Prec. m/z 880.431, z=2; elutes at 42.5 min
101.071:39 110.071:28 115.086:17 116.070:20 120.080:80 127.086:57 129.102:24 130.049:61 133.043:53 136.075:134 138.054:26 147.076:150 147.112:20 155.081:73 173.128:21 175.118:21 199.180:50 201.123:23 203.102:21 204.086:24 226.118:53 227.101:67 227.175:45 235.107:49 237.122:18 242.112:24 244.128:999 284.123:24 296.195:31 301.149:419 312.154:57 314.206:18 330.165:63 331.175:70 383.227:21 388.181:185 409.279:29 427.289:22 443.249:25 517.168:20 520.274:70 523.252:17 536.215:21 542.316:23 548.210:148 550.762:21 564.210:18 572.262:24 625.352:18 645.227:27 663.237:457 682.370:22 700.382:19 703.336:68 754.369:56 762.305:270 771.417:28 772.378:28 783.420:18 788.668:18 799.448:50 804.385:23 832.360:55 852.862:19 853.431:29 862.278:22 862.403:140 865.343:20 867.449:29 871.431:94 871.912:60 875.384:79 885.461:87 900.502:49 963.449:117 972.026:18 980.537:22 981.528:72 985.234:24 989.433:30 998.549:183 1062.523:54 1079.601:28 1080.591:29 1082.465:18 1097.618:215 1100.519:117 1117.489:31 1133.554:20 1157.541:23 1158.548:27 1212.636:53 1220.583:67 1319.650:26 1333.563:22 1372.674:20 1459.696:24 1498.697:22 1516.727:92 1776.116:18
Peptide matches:
#1 LISLSEQNLVDC(cam)SGPQ 0.99
Molecular formula: C73H122N20O28S
Neutral mass: 1758.847 Da
Labelled peaks: {"imm Q": 101.071, "int GP-CO": 127.086, "y1-NH3": 130.049, "imm C(cam)": 133.043, "y1": 147.076, "int GP": 155.081, "int IS-CO": 173.128, "a2": 199.180, "int IS": 201.123, "y2-H2O": 226.118, "y2-NH3": 227.101, "b2": 227.175, "int SGP": 242.112, "y2": 244.128, "y3-NH3": 284.123, "b3-H2O": 296.195, "y3": 301.149, "int LSE-H2O": 312.154, "b3": 314.206, "int LSE": 330.165, "y4": 388.181, "b4-H2O": 409.279, "b4": 427.289, "y5": 548.210, "b6-H2O": 625.352, "y6-H2O": 645.227, "y6": 663.237, "y7": 762.305, "b7": 771.417, "b8-H2O": 867.449, "precursor-NH3^2": 871.912, "y8": 875.384, "b8": 885.461, "b9-H2O": 980.537, "b9-NH3": 981.528, "y9": 989.433, "b9": 998.549, "b10-H2O": 1079.601, "b10-NH3": 1080.591, "b10": 1097.618, "y10": 1117.489, "b11": 1212.636, "y12": 1333.563, "b12": 1372.674, "b13": 1459.696, "b14": 1516.727}

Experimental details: Material from Homo sapiens was analysed. The study characterizes chondroitin sulfate linkage and heavy-chain cross-linkage region glycopeptides of the inter-alpha-trypsin inhibitor complex (bikunin) from human plasma, urine and cerebrospinal fluid. Tryptic glycopeptides were enriched by strong anion exchange with stepwise NaCl elution, partially depolymerized with chondroitinase ABC, and analyzed by LC-MS/MS under varying HCD conditions, including sodium adduct analysis and beta elimination. Conditions of this sample: material: urine. Fragmentation by HCD.